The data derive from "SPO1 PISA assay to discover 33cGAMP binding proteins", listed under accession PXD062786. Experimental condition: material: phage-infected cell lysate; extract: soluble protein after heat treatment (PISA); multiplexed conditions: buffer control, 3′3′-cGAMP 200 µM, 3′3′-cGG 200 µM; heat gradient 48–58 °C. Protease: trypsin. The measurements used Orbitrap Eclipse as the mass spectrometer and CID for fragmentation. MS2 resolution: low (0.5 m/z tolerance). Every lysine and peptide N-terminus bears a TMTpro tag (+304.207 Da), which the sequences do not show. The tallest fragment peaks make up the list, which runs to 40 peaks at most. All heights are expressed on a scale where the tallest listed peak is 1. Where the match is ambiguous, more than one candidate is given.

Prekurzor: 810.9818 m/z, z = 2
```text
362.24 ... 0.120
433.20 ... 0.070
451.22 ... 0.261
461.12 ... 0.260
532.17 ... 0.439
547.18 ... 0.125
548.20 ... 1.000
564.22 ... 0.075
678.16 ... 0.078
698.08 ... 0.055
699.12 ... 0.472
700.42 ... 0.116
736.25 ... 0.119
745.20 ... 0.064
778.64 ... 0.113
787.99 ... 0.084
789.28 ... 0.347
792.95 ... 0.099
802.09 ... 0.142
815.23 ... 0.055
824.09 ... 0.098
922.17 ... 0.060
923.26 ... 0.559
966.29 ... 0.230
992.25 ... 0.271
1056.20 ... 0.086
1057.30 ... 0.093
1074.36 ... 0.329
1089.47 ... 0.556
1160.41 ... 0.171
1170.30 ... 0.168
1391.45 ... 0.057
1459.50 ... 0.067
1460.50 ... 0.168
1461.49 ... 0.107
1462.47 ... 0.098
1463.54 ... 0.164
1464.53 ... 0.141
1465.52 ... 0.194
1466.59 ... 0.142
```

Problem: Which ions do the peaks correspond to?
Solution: 451.22 y1; 564.22 y2; 678.16 y3; 992.25 y6; 1089.47 y7; 1160.41 y8; 362.24 b1; 461.12 b2; 532.17 b3; 700.42 b5; 815.23 b6; 1057.30 b8; 1170.30 b9; 547.18 y2-NH3; 789.28 y4-NH3; 802.09 precursor-H2O++

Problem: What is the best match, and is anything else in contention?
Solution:
  GVAPADQNIK, 0.99